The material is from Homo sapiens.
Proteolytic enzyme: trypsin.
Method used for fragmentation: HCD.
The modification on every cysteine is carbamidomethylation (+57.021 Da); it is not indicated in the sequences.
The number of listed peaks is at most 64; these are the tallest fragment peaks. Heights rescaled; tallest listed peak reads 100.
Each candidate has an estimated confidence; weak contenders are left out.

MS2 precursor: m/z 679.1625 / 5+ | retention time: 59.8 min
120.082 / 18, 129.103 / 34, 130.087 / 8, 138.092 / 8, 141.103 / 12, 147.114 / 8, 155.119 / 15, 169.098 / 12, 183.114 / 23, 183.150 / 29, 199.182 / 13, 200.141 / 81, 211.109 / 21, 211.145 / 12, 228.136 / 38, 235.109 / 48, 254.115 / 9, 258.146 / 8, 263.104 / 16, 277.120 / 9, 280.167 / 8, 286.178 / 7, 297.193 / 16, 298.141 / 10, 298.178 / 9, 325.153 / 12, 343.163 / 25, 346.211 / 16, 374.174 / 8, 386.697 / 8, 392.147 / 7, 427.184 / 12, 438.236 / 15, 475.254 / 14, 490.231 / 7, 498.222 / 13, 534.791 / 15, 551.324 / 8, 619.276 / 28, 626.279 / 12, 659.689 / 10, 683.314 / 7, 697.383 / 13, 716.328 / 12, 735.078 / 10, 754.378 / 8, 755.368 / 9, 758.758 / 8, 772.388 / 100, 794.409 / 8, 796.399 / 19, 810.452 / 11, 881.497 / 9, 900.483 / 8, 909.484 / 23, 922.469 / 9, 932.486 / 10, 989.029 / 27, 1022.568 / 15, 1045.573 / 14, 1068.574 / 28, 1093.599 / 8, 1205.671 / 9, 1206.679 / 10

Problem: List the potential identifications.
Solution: NLDFEPLSTTALILEDRPANLPAKPAEEAQK, 99%

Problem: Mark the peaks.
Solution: 772.388 y7; 200.141 a2; 235.109 internal-DF-CO; 228.136 b2; 129.103 y1-H2O; 183.150 internal-PL-CO; 1068.574 y10; 619.276 b5; 989.029 y18++; 343.163 b3; 211.109 b2-NH3; 120.082 imm(F); 346.211 y3; 263.104 internal-DF; 297.193 internal-PAK; 534.791 y10++; 1045.573 y19++; 475.254 y4; 697.383 y19+++; 498.222 internal-PAEEA; 325.153 b3-H2O; 211.145 internal-PL; 427.184 internal-PAEE; 169.098 internal-PA; 716.328 b6; 626.279 internal-PAEEAQ; 141.103 internal-PA-CO; 810.452 y15++; 659.689 y18+++; 735.078 y20+++; 298.141 internal-PAE; 932.486 y17++; 298.178 internal-PLS; 755.368 y7-NH3; 277.120 internal-FE; 754.378 y7-H2O; 138.092 y2++; 758.758 y21+++; 147.114 y1; 386.697 y7++; 1093.599 y20-NH3++; 900.483 y8; 374.174 internal-FEP; 280.167 internal-PLS-H2O; 130.087 y1-NH3; 258.146 y2-NH3; 286.178 internal-TAL; 490.231 b4; 392.147 internal-DFE

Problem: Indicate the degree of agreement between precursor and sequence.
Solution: Expected m/z 679.1607; deviation +2.7 ppm.